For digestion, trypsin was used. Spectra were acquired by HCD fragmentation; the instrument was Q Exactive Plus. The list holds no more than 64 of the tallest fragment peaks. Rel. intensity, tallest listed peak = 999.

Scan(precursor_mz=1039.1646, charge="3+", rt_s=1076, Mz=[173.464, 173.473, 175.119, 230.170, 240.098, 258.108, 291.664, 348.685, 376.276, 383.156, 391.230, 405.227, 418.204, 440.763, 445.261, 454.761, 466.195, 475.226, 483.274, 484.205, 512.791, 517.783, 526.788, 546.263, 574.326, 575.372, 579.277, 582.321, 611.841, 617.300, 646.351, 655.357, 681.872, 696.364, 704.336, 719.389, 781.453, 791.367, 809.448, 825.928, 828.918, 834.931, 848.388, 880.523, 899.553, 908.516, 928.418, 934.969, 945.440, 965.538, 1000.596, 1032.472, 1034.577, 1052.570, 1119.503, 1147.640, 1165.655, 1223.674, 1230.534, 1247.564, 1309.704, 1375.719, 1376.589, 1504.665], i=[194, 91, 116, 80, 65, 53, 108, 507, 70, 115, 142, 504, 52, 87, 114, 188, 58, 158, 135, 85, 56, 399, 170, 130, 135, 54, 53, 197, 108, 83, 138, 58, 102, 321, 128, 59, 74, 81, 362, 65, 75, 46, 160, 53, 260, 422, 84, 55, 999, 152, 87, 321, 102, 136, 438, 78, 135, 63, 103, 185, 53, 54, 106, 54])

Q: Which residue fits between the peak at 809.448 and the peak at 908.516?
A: The gap comes to 99.068. The residue that fits is valine (V), residue mass 99.068.

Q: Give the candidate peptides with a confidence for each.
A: {"[TMT6plex]-SQHNLVGSIGSAGSSGAEQSSPGSSAAGGGER": "almost certain, 99%"}

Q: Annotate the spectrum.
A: y1 at 175.119 | y4 at 418.204 | y5 at 475.226 | y6 at 546.263 | y7 at 617.300 | y8 at 704.336 | y9 at 791.367 | y10 at 848.388 | y11 at 945.440 | y12 at 1032.472 | y13 at 1119.503 | y14 at 1247.564 | y17 at 1504.665 | b2 at 445.261 | b3 at 582.321 | b3^2 at 291.664 | b4 at 696.364 | b4^2 at 348.685 | b5 at 809.448 | b5^2 at 405.227 | b6 at 908.516 | b6^2 at 454.761 | b7 at 965.538 | b7^2 at 483.274 | b8 at 1052.570 | b8^2 at 526.788 | b9 at 1165.655 | b10^2 at 611.841 | b11 at 1309.704 | b11^2 at 655.357 | b13^2 at 719.389 | b16^2 at 834.931 | b18^2 at 934.969 | y11-17 at 928.418 | y14-17 at 1230.534 | b8-18^2 at 517.783 | b9-18 at 1147.640 | b9-18^2 at 574.326 | b11-18^2 at 646.351 | b12-18^2 at 681.872 | b16-18^2 at 825.928 | a5 at 781.453 | a6 at 880.523 | internal-EQ-18 at 240.098 | internal-EQ at 258.108 | cleaved tag at 230.170